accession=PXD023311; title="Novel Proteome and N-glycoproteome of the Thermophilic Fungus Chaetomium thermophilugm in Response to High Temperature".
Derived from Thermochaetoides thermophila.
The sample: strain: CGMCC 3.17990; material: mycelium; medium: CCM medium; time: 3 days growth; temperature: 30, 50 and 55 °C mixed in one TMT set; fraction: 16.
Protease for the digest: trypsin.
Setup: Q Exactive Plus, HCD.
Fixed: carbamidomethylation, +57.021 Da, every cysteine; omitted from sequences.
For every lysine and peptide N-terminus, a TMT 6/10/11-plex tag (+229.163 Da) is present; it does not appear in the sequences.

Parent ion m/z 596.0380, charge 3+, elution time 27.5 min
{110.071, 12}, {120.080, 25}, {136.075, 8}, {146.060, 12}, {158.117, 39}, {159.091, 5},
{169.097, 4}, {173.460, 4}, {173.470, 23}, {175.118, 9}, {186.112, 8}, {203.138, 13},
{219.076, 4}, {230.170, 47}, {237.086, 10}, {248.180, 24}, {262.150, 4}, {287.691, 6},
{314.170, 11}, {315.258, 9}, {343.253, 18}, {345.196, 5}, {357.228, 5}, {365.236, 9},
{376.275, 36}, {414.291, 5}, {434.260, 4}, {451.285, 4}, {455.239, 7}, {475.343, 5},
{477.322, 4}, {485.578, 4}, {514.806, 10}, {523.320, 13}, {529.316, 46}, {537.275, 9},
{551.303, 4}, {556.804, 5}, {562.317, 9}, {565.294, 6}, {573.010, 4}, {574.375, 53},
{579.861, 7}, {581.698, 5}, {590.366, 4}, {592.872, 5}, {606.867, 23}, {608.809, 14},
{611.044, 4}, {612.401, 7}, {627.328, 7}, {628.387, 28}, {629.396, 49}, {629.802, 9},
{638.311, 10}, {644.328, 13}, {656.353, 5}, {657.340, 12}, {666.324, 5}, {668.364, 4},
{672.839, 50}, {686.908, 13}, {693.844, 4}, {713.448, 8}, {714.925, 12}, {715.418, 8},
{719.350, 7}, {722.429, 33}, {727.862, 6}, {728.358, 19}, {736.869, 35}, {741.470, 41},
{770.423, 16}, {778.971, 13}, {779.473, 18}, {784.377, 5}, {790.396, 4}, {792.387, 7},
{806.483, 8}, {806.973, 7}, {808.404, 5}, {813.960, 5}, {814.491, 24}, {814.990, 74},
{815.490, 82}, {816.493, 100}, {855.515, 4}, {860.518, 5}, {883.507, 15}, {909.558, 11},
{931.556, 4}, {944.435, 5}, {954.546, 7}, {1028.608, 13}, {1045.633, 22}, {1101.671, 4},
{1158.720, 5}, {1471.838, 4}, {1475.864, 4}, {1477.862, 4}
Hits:
1. LADVLPAFRPTK (confidence 0.99)
PTMs: only the fixed ones; Molecular formula: C78[13C]8H142N18[15N]2O20; Calculated monoisotopic mass: 1785.0918 Da; Share of listed intensity explained: 37%; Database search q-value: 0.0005; Protein: Uncharacterized protein (CTHT_0071080, G0SFJ7); Location: 32-43; Neutral mass: 1785.092 Da; Residues whose order the peaks leave open: P6-A7, F8-R9
Identified fragments: 574.375 (y3); 629.396 (y9 2+); 230.170 (whole tag); 529.316 (b3); 741.470 (b5); 376.275 (y1); 722.429 (y11 2+); 628.387 (b4); 120.080 (imm(F)); 606.867 (b9 2+); 1045.633 (y7); 343.253 (b1); 1028.608 (y7-NH3); 686.908 (y10 2+); 523.320 (y7 2+); 909.558 (b7); 514.806 (y7-NH3 2+); 315.258 (a1); 713.448 (y4-NH3); 579.861 (y8 2+); 287.691 (y3 2+); 414.291 (b2); 860.518 (y5-NH3); 1158.720 (y8); 357.228 (y4-NH3 2+); 931.556 (y6-NH3); 477.322 (y2); 590.366 (prec-NH3 3+)